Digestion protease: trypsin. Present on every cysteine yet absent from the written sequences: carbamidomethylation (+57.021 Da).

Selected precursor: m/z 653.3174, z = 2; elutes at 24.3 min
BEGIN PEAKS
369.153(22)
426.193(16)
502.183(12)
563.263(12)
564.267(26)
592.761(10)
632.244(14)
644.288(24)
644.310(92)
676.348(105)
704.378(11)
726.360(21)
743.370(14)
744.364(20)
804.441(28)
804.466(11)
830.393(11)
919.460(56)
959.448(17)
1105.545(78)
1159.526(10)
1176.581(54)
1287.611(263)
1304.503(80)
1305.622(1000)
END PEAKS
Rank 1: EAWDKLTDAQ(+0.98)K
Confidence in the match: very likely
Modifications: deamidation on Q10
Calculated mass: 1304.6248 Da
Error: -3.5 ppm
Share of listed intensity explained: 75%
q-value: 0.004
Observed mass: 1304.620 Da
Residues whose order the peaks leave open: T7-D8, A9-Q10
What each peak is: [(369.153, "b3-H2O"), (502.183, "b4"), (563.263, "y5"), (644.310, "prec-H2O 2+"), (676.348, "y6"), (743.370, "b6"), (804.441, "y7"), (919.460, "y8"), (959.448, "b8"), (1105.545, "y9"), (1159.526, "b10"), (1176.581, "y10"), (1305.622, "prec")]